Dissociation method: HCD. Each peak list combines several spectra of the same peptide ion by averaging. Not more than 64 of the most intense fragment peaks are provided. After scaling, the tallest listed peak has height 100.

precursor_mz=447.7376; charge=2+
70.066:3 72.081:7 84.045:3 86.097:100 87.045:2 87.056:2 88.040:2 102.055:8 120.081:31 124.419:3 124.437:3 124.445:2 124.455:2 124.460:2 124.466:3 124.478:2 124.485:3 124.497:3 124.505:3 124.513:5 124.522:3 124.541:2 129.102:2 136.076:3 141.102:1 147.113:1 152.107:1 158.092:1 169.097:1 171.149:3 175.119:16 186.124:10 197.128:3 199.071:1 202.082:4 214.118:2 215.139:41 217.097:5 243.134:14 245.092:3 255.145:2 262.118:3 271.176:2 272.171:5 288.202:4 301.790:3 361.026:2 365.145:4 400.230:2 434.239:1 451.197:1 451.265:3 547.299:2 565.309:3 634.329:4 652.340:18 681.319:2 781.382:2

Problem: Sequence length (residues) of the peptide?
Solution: It contains 7 residues.

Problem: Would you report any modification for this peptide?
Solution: Modifications to report: none.

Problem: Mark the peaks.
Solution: y1 +R at 175.119; y2 +L at 288.202; y3 +Y at 451.265; y4 +N at 565.309; y5 +S at 652.340; y6 +E at 781.382; b2 +LE at 243.134; y1-NH3 at 158.092; y2-NH3 at 271.176; y3-NH3 at 434.239; y4-H2O at 547.299; y5-H2O at 634.329; a2 at 215.139; internal SN at 202.082; internal SNY at 365.145; immonium E-H2O at 84.045; immonium L/I at 86.097; immonium N at 87.056; immonium E at 102.055; immonium Y at 136.076

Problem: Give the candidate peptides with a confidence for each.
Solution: LESNYLR, probability 0.99

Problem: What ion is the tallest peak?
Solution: The peak at m/z 86.097 comes from immonium L/I, that is, the immonium ion of leucine or isoleucine.

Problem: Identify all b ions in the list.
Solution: b2.

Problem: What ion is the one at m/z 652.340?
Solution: That's y5 at m/z 652.340, in other words the last 5 residues (SNYLR), charge 1+.